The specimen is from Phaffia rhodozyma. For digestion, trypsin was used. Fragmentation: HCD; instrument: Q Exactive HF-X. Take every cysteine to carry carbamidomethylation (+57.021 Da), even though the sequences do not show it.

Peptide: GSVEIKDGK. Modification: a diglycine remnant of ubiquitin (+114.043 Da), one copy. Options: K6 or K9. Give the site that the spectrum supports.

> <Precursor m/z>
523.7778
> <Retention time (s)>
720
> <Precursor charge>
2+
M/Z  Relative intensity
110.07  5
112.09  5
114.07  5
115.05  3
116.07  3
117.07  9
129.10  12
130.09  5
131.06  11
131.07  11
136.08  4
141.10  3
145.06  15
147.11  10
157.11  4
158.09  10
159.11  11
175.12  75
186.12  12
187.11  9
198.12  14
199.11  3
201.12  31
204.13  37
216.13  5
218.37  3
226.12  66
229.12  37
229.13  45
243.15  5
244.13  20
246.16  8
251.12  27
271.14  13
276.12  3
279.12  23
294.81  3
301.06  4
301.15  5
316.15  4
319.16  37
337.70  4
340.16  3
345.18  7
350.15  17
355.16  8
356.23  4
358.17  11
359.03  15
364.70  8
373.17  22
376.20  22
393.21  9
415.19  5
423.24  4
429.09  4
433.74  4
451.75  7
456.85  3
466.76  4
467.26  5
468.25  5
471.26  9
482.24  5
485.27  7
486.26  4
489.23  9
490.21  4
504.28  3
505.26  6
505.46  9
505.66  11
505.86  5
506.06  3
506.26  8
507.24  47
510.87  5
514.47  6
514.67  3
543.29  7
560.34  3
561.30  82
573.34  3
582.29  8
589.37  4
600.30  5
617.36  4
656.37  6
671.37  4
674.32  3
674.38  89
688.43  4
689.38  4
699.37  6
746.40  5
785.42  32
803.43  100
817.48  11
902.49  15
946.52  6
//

The modification is assigned to K6: GSVEIK(gg)DGK. K6 fits y1 at 147.11, y2 at 204.13 and y3 at 319.16; the alternative, K9, fails to.

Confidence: near certain
Annotation:
* 117.07 = a2
* 129.10 = y1-H2O
* 130.09 = y1-NH3
* 145.06 = b2
* 147.11 = y1
* 186.12 = y2-H2O
* 187.11 = y2-NH3
* 201.12 = VE-CO internal
* 204.13 = y2
* 216.13 = a3
* 226.12 = b3-H2O
* 229.12 = VE internal
* 244.13 = b3
* 301.15 = y3-H2O
* 316.15 = SVE internal
* 319.16 = y3
* 337.70 = y5^2+
* 345.18 = a4
* 355.16 = b4-H2O
* 356.23 = IK(gg) internal
* 358.17 = K(gg)D internal
* 364.70 = b6^2+
* 373.17 = b4
* 393.21 = y6-H2O^2+
* 415.19 = K(gg)DG internal
* 451.75 = y7^2+
* 467.26 = EIK(gg)-H2O internal
* 468.25 = b5-H2O
* 471.26 = IK(gg)D internal
* 485.27 = EIK(gg) internal
* 486.26 = b5
* 543.29 = y4-H2O
* 561.30 = y4
* 600.30 = EIK(gg)D internal
* 656.37 = y5-H2O
* 674.38 = y5
* 785.42 = y6-H2O
* 803.43 = y6
* 902.49 = y7